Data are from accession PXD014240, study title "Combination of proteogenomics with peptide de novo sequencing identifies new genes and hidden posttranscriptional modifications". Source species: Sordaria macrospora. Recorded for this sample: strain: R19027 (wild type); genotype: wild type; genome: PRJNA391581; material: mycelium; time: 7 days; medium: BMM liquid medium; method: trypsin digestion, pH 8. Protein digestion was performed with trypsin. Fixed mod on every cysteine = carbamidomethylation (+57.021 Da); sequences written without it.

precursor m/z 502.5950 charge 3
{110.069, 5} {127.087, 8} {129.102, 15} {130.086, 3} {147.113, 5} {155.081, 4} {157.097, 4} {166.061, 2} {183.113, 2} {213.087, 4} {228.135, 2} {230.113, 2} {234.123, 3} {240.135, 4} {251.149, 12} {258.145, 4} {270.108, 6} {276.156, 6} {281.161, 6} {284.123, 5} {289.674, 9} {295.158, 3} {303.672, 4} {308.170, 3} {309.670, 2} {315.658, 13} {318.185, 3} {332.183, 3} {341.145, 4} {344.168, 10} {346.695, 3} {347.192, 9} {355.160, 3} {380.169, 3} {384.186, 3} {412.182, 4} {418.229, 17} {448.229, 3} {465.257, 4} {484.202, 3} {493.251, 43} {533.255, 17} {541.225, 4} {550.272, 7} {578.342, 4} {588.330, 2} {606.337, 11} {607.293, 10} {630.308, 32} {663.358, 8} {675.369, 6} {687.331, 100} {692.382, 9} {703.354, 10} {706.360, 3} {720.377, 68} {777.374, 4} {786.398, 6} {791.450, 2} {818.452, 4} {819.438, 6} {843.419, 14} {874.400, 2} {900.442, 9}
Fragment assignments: 147.113: y1+ +K, 276.156: y2+ +E, 347.192: y3+ +A, 418.229: y4+ +A, 533.255: y5+ +D, 630.308: y6+ +P, 315.658: y6++, 687.331: y7+ +G, 344.168: y7++, 786.398: y8+ +V, 843.419: y9+ +G, 900.442: y10+ +G, 251.149: b2+ +IH, 308.170: b3+ +G, 493.251: b5+ +AN, 606.337: b6+ +I, 303.672: b6++, 663.358: b7+ +G, 332.183: b7++, 720.377: b8+ +G, 819.438: b9+ +V, 129.102: y1-H2O+, 130.086: y1-NH3+, 258.145: y2-H2O+, 588.330: b6-H2O+, 295.158: b6-NH3++, 703.354: b8-NH3+, 465.257: a5+, 578.342: a6+, 692.382: a8+, 791.450: a9+, 127.087: int. GP-CO, 155.081: int. GP, 157.097: int. GV, 213.087: int. PD, 228.135: int. NI, 270.108: int. GPD, 284.123: int. PDA, 341.145: int. GPDA, 355.160: int. PDAA, 380.169: int. HGAN, 484.202: int. PDAAE, 110.069: Imm-H
Candidate: IHGANIGGVGPDAAEK (99%)
Mods: none | Elemental formula: C64H104N20O22 | Monoisotopic mass: 1504.7634 Da | Precursor mass error: -0.2 ppm | Intensity explained: 85% | Protein's organism: Sordaria macrospora | Residues the ladder does not order: I1-H2, A4-N5